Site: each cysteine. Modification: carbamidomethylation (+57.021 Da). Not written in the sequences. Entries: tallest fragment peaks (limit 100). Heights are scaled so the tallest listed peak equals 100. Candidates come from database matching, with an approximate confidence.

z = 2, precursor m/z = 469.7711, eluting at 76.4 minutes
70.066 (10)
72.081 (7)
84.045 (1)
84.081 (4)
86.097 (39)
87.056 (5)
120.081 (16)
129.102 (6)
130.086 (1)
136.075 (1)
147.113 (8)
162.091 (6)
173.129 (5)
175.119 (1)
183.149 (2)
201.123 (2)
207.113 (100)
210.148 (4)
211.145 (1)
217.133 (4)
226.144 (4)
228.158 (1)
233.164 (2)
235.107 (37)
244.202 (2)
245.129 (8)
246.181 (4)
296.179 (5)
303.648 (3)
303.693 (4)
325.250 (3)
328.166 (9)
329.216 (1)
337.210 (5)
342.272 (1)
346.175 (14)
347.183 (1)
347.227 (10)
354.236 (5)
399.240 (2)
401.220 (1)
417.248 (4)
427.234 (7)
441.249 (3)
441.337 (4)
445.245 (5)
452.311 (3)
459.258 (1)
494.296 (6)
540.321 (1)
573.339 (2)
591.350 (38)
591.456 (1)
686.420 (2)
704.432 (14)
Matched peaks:
y1: 147.113
y2: 246.181
y3: 347.227
y4: 494.296
y5: 591.350
y5 2+: 296.179
y6: 704.432
b2: 235.107
b4: 445.245
y1-H2O: 129.102
y1-NH3: 130.086
y3-H2O: 329.216
y5-H2O: 573.339
y6-H2O: 686.420
y7-H2O 2+: 417.248
b4-H2O: 427.234
a2: 207.113
int(TV-CO): 173.129
int(LP-CO): 183.149
int(TV): 201.123
int(LP): 211.145
int(PF-CO): 217.133
int(PF): 245.129
int(PFT-H2O): 328.166
int(PFT): 346.175
int(LPFT): 459.258
immonium P: 70.066
immonium V: 72.081
immonium K-NH3: 84.081
immonium L/I: 86.097
immonium F: 120.081
Matches:
#1 SFLPFTVK - 0.99
Modifications: none; Chemical formula: C47H71N9O11; Matched intensity: 85%; Taxon: Streptococcus mutans; Residues the ladder does not order: S1-F2

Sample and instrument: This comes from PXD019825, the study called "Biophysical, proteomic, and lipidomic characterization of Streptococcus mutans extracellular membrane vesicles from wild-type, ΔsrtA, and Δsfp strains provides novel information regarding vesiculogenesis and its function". The sample was prepared from Streptococcus mutans serotype C. Streptococcus mutans wild type and deletion mutants of sortase A and the 4'-phosphopantetheinyl transferase Sfp were compared. These runs are the proteomes of cytoplasmic membrane preparations from each strain. The design tests how the gene deletions change the membrane proteome. Experimental condition: material: cytoplasmic membrane; medium: Terleckyj defined medium; genotype: wild type. The peptides result from digestion with trypsin. The experiment used Q Exactive HF as its mass spectrometer.